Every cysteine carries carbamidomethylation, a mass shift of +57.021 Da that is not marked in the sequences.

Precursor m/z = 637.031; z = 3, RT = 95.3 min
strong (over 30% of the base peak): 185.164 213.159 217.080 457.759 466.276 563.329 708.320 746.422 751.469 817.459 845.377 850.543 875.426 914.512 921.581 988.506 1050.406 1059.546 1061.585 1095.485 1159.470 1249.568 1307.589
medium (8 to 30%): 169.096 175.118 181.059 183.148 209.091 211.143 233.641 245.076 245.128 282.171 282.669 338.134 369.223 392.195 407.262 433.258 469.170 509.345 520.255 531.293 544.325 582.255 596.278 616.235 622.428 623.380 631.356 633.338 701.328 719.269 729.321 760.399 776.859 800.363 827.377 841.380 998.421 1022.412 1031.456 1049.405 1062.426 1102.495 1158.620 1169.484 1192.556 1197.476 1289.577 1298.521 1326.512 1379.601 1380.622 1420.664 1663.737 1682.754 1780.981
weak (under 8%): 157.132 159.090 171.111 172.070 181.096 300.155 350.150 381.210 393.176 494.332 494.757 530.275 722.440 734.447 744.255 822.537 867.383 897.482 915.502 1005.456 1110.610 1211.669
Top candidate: KPLLGLEVALDESHFLK
Confidence: very strong, 99%
Mods: none | Calculated mass: 1908.0720 Da | Intensity explained: 27% | Backbone bonds with an ion: 11 of 16
Peak assignments: 300.155: int GLE | 407.262: y3 | 469.170: int DESH | 494.332: int PLLGL | 494.757: y8++ | 509.345: b5 | 530.275: y9++ | 544.325: y4 | 622.428: b6 | 623.380: int PLLGLE | 631.356: y5 | 734.447: b7-NH3 | 751.469: b7 | 760.399: y6 | 850.543: b8 | 875.426: y7 | 921.581: b9 | 988.506: y8 | 1059.546: y9 | 1158.620: y10 | 1780.981: y16
Probable second peptide in the scan: DEGNIMFAWHPDDFSK [z=3] - 245.076: b2 | 381.210: y3 | 708.320: y6 | 845.377: y7 | 1031.456: y8 | 1102.495: y9 | 1249.568: y10

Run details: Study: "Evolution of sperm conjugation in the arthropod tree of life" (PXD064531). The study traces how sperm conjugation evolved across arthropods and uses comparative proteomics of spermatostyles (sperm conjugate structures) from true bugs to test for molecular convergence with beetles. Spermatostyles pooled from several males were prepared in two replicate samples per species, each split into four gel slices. The sample: organism: Cuerna striata; material: spermatostyles (pooled from several males); extract: SDS-PAGE gel slice, in-gel tryptic digest; fraction: gel slice 2. Proteins were digested with trypsin. MS used: Orbitrap Fusion Lumos.